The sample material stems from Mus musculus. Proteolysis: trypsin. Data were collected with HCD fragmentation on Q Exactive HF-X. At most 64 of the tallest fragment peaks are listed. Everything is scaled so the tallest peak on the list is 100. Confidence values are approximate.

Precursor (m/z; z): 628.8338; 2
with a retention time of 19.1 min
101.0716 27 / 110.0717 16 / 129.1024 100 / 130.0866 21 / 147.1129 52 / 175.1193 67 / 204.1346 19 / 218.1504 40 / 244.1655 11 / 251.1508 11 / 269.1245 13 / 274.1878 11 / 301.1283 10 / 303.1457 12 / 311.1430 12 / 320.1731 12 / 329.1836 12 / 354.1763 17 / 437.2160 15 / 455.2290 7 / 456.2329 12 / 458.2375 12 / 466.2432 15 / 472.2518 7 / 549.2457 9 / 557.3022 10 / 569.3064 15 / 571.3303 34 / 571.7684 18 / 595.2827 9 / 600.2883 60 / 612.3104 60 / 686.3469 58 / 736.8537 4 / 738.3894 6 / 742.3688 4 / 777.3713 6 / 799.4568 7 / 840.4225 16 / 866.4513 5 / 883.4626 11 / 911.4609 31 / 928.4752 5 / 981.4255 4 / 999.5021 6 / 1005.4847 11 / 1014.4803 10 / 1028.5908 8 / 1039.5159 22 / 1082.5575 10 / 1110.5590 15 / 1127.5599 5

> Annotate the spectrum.
y1 = 147.11, y2 = 218.15, y9 = 928.48, y10 = 999.50, b4 = 458.24, b5 = 557.30, b6 = 686.35, b8 = 840.42, b9 = 911.46, b9++ = 456.23, b10 = 1039.52, b11 = 1110.56, y1-H2O = 129.10, y1-NH3 = 130.09, y3-NH3 = 329.18, y11-H2O++ = 569.31, a9 = 883.46, a11 = 1082.56, int(PGAQ) = 354.18, immonium Q = 101.07

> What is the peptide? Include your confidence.
TRAEVEPGAQAK
Confidence in the match: confident, 99%

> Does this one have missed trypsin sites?
It contains 1, located after R2.

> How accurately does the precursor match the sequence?
The calculated m/z comes out at 628.8333, for an error of +0.8 ppm.

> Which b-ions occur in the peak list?
b4, b5, b6, b8, b9, b10 and b11.

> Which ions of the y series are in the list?
y1, y2, y9 and y10.